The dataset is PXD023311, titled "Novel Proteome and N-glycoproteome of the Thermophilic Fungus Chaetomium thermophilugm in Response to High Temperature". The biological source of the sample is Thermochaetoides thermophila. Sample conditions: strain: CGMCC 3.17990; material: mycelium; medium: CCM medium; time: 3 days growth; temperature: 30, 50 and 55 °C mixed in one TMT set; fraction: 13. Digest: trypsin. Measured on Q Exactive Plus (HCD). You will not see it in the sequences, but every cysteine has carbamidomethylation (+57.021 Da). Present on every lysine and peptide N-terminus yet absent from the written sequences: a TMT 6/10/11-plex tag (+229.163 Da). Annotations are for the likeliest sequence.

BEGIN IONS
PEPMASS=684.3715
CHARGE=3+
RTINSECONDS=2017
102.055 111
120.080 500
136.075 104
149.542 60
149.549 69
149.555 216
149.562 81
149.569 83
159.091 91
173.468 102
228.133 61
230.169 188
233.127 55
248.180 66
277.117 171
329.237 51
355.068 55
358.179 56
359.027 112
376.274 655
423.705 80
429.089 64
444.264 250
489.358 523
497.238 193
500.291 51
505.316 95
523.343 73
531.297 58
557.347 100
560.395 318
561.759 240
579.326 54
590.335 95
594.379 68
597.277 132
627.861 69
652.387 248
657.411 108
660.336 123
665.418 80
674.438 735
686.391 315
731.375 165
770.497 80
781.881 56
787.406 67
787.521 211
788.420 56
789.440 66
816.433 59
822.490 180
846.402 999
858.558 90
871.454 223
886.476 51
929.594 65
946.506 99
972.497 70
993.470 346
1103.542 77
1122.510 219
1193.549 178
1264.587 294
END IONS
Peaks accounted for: 102.055 imm(E), 120.080 imm(F), 228.133 int IN, 230.169 tag ion, 277.117 int FE, 329.237 b1, 376.274 y1, 444.264 b2, 489.358 y2, 531.297 b3, 560.395 y3, 657.411 y4-NH3, 660.336 b4, 674.438 y4, 731.375 b5, 770.497 y5-NH3, 787.521 y5, 846.402 b6, 858.558 y6, 929.594 y7, 993.470 b7, 1122.510 b8, 1193.549 b9, 1264.587 b10
Assignment: VN(deam)SEADFEAAINALK
Est. probability: 99%
Modifications: deamidation on N2; Theoretical neutral mass: 2050.0988 Da; Explained intensity: 61%; Backbone bonds with an ion: 14 of 14; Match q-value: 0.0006; From protein: Phosphoribosylaminoimidazole carboxylase (CTHT_0054820, G0SBU5); Position in protein: 177-191; Species: Chaetomium thermophilum; Residues whose order the peaks leave open: none